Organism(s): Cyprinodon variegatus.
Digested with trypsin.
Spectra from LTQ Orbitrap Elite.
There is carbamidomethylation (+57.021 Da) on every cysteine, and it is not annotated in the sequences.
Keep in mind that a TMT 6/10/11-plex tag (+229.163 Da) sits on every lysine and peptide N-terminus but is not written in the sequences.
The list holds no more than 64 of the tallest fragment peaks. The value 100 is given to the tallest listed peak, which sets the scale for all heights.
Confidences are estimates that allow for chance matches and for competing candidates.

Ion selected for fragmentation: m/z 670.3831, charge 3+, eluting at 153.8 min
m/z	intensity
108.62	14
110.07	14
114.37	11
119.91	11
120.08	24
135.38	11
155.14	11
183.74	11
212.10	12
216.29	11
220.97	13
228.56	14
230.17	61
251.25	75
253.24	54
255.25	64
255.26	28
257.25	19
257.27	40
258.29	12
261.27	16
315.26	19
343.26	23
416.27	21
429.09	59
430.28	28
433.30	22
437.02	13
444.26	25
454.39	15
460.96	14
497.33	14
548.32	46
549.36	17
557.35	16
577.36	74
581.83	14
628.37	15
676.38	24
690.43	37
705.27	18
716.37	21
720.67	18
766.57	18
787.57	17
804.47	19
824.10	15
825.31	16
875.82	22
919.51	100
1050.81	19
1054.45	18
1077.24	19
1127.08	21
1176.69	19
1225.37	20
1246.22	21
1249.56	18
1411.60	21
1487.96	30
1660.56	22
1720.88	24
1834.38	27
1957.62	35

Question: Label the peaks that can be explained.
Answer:
- y2 +GK, 433.30
- y3 +D, 548.32
- y4 +Q, 676.38
- b1 +L, 343.26
- b2 +S, 430.28
- b3 +F, 577.36
- b4 +I, 690.43
- b5 +N, 804.47
- b6 +D, 919.51
- y2-NH3, 416.27
- a1, 315.26
- a3, 549.36
- F immonium, 120.08
- cleaved tag, 230.17

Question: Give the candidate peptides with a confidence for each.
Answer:
  LSFINDLTVTQDGK [almost certain]